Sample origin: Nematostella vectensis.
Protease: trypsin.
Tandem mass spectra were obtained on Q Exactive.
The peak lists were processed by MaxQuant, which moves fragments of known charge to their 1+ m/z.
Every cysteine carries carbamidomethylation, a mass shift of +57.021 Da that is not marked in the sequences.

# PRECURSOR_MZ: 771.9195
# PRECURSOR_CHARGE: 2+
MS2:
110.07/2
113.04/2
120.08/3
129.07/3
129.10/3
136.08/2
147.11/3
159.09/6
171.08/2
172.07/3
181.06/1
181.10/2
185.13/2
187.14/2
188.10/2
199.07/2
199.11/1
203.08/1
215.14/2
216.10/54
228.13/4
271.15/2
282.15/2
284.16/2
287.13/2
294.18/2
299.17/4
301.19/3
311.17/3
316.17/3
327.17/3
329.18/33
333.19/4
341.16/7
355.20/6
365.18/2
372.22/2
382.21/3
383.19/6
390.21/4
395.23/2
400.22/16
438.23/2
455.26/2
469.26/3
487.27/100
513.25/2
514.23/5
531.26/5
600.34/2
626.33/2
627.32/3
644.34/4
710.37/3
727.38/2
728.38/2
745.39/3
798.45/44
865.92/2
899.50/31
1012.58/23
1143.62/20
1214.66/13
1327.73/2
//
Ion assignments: 147.11 (y1 +K) | 333.19 (y2 +W) | 390.21 (y3 +G) | 487.27 (y4 +P) | 600.34 (y5 +I) | 798.45 (y7 +PT) | 899.50 (y8 +T) | 1012.58 (y9 +L) | 1143.62 (y10 +M) | 1214.66 (y11 +A) | 1327.73 (y12 +L) | 216.10 (b2 +TN) | 329.18 (b3 +L) | 400.22 (b4 +A) | 531.26 (b5 +M) | 644.34 (b6 +L) | 745.39 (b7 +T) | 129.10 (y1-H2O) | 316.17 (y2-NH3) | 469.26 (y4-H2O) | 199.07 (b2-NH3) | 311.17 (b3-H2O) | 382.21 (b4-H2O) | 383.19 (b4-NH3) | 513.25 (b5-H2O) | 514.23 (b5-NH3) | 626.33 (b6-H2O) | 627.32 (b6-NH3) | 727.38 (b7-H2O) | 188.10 (a2) | 301.19 (a3) | 372.22 (a4) | 181.10 (internal TP-H2O) | 185.13 (internal LA) | 187.14 (internal LT-CO) | 199.11 (internal TP) | 203.08 (internal AM) | 215.14 (internal LT) | 228.13 (internal NL) | 299.17 (internal NLA) | 341.16 (internal PGW) | 159.09 (imm(W))
Candidate: TNLAMLTPTIPGWK
Certainty: 0.99
Modified residues: none
Neutral mass: 1541.824 Da
Order not shown by the fragments: T1-N2, P8-T9